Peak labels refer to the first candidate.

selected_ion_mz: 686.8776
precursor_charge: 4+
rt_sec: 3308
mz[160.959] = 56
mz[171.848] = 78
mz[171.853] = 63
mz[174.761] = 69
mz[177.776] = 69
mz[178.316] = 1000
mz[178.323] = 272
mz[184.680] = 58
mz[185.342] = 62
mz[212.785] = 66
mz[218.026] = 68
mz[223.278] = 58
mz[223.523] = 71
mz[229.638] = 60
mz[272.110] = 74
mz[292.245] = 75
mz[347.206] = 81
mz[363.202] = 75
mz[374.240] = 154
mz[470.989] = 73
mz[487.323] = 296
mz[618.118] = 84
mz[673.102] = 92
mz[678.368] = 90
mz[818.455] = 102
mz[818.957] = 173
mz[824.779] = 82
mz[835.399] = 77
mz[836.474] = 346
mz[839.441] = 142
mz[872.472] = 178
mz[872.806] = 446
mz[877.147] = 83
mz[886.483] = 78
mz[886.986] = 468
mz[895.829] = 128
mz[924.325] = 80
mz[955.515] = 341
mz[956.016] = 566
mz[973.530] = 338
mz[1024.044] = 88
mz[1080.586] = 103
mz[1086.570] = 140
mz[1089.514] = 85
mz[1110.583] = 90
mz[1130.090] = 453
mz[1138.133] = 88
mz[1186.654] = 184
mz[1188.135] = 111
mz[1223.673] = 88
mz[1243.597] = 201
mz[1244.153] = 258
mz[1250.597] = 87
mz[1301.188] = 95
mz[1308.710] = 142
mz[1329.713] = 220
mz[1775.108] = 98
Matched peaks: y23 3+ at 872.81, z7 at 836.47, z8 at 973.53, z9 at 1110.58, z18 3+ at 678.37, z20 2+ at 1130.09, c3 at 374.24, c4 at 487.32, c15 2+ at 818.46, c16 2+ at 886.99, c17 2+ at 955.52, c18 2+ at 1024.04, c19 2+ at 1080.59, c21 2+ at 1186.65, c23 3+ at 872.47, c15 2+ iso1 at 818.96, c17 2+ iso1 at 956.02
ID: KLDLEPIDKQVPNAGHHHLLVDQK
Certainty: near certain
Modified residues: none
Chemical formula: C122H198N36O36
Theoretical neutral mass: 2743.4769 Da
Bond coverage: 11 of 23
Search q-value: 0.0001
Precursor neutral mass: 2743.481 Da
Residues the ladder does not order: L2-D3, E5-P6, I7-G15, L20-V21, D22-Q23

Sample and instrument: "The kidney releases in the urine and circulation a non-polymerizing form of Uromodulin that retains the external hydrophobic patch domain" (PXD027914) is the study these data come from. Sample details: organism: Homo sapiens; method: Orbitrap Fusion Lumos, trypsin digest, EThcD. The digesting enzyme was trypsin. Method used for fragmentation: EThcD.